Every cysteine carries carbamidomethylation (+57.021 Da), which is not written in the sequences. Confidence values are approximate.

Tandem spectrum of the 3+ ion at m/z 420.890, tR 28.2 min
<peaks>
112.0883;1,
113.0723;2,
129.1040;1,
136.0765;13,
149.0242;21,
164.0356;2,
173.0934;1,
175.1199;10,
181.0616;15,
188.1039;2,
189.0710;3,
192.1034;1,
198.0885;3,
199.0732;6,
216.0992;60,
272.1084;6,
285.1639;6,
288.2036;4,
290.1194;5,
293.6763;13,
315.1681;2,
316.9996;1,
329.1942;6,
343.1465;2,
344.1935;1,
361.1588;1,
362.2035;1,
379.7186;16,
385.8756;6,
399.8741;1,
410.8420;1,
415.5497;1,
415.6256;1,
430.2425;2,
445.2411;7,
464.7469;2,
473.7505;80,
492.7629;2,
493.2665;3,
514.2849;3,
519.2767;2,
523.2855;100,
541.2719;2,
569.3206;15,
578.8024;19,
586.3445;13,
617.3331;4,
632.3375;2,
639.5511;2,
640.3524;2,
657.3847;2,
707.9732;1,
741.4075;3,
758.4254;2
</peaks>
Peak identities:
112.09 → Imm-R-NH3
173.09 → internal-TA
175.12 → y1
188.10 → a2
189.07 → internal-GM
198.09 → b2-H2O
199.07 → b2-NH3
216.10 → b2
272.11 → internal-GMT-H2O
285.16 → y5-NH3++
290.12 → internal-GMT
293.68 → y5++
315.17 → b3
329.19 → y6++
361.16 → internal-GMTA
379.72 → y7++
445.24 → y8++
464.75 → y9-H2O++
473.75 → y9++
514.28 → y10-H2O++
523.29 → y10++
569.32 → y5-NH3
578.80 → y11-NH3++
586.34 → y5
640.35 → y6-NH3
657.38 → y6
741.41 → y7-NH3
758.43 → y7
ID: SQVGMTAPGTRR
Estimated confidence: confident
Mods: none; Elemental formula: C50H89N19O17S; Theoretical neutral mass: 1259.6405 Da; Matched intensity: 80%; Cleavages seen: 7 of 11; From protein: Calponin-2 (CNN2, Q99439); Order not shown by the fragments: S1-Q2, P8-R11

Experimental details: The sample comes from Homo sapiens. Ions fragmented via HCD.